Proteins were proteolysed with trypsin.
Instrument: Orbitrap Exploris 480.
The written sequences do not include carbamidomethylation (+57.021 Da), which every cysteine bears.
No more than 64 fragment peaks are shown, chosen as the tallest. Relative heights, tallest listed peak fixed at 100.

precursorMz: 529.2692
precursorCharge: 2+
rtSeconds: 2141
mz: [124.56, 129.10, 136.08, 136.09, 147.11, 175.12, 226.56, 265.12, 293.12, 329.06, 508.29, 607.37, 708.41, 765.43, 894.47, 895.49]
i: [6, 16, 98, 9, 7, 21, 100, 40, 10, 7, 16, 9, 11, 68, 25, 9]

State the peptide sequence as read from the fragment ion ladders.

Neutral precursor mass: 1056.524 Da, from m/z 529.2692 at charge 2+.

y ions read from the C-terminal end; the starting point is water plus a proton (19.018):
y1 175.12: +156.10 = R
y ion 508.29: +333.17 = a gap (residues unknown)
y ion 607.37: +99.08 = V
y ion 708.41: +101.04 = T
y ion 765.43: +57.02 = G
y ion 894.47: +129.04 = E
Taking the last y ion from MH+ leaves 163.06 = Y

Sequence with mass gaps: YEGTV[333.17 Da]R.

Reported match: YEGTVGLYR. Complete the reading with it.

The gap of 333.17 is GLY, calculated 333.169.
The peptide's calculated mass is 1056.524 Da.

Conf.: 99%
Peak assignments:
175.12  y1
508.29  y4
607.37  y5
708.41  y6
765.43  y7
894.47  y8
293.12  b2
265.12  a2
136.08  immonium Y